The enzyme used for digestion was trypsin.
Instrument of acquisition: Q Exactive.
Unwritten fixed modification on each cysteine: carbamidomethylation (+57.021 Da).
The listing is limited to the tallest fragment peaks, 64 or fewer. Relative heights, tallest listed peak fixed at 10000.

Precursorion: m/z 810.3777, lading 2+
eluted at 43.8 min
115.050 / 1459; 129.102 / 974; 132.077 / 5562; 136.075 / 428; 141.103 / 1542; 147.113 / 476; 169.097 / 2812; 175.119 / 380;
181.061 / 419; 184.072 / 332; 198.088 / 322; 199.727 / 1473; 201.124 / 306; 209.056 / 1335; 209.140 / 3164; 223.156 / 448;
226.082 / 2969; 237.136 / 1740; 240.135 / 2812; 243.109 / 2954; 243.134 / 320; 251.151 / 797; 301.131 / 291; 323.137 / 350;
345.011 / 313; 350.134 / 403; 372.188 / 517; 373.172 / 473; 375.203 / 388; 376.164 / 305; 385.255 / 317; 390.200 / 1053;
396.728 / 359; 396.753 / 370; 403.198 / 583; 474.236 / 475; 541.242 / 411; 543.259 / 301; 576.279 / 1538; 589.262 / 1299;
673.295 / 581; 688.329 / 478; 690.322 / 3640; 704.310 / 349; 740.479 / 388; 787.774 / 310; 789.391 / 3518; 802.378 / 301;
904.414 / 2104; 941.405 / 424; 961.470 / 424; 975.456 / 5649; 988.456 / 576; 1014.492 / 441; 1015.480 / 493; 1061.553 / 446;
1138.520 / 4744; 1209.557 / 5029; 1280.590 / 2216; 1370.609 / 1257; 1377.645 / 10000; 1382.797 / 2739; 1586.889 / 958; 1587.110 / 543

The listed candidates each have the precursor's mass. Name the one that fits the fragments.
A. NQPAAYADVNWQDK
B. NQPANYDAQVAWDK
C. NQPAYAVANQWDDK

Chosen: A (NQPAAYADVNWQDK). Series b and y, matched ions: 12 for A, 5 for B and 6 for C.

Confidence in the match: high
Annotated peaks:
- y1, 147.113
- y3, 390.200
- y4, 576.279
- y5, 690.322
- y6, 789.391
- y7, 904.414
- y8, 975.456
- y9, 1138.520
- y10, 1209.557
- y11, 1280.590
- y12, 1377.645
- b2, 243.109
- y1-H2O, 129.102
- y3-H2O, 372.188
- y3-NH3, 373.172
- y5-NH3, 673.295
- b2-NH3, 226.082
- b3-NH3, 323.137
- int. PA-CO, 141.103
- int. PA, 169.097
- int. PAA, 240.135
- int. NW, 301.131
- int. YAD, 350.134
- int. PAAY, 403.198
- int. PAAYA, 474.236
- int. PAAYAD, 589.262
- Y immonium, 136.075